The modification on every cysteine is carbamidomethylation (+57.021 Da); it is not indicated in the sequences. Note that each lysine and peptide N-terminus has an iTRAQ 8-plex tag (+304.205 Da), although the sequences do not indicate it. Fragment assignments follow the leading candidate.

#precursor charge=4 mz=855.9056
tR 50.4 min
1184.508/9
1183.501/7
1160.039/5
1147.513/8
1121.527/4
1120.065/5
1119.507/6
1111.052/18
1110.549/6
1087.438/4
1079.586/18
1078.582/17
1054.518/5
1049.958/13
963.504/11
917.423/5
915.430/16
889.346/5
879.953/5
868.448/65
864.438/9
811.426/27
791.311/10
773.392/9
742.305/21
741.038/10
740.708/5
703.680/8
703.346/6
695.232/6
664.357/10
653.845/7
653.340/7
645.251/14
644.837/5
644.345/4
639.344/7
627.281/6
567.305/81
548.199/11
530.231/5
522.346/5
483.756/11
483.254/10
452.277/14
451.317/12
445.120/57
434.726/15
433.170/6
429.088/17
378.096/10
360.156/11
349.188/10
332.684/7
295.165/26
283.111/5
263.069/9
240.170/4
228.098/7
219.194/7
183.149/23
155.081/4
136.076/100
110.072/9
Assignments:
110.072,immonium H
136.076,immonium Y
155.081,int GP
263.069,int DM(+15.99)
295.165,y(2)+
349.188,int PPPG
360.156,int DPF
378.096,int DDM(+15.99)
433.170,int PGYD
452.277,b(1)+
548.199,int PGYDD
567.305,b(2)+
627.281,int PPPGYD
645.251,int PPGYDD
664.357,b(3)+
695.232,int PGYDDM(+15.99)
811.426,b(4)+
868.448,b(5)+
1078.582,b(7)+
1079.586,b(7)+ isotope
1110.549,b(19)-H2O++
1111.052,b(19)-NH3++
1119.507,y(10)-CH4SO+
1183.501,y(10)+
1184.508,y(10)+ isotope
Likeliest peptide: FDPFGPIGTSPSGPNPDHLPPPGYDDM(+15.99)YL - 90%
Mods: oxidation on M27; Calculated mass: 3419.5963 Da; Precursor mass error: -0.9 ppm; Share of listed intensity explained: 57%; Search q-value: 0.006; Protein match: Proteasome inhibitor PI31 subunit (Psmf1, Q5XIU5)

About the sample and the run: The sample was obtained from Rattus rattus. Enzymatic digestion was performed using trypsin. Recorded with HCD fragmentation (instrument: LTQ Orbitrap Velos).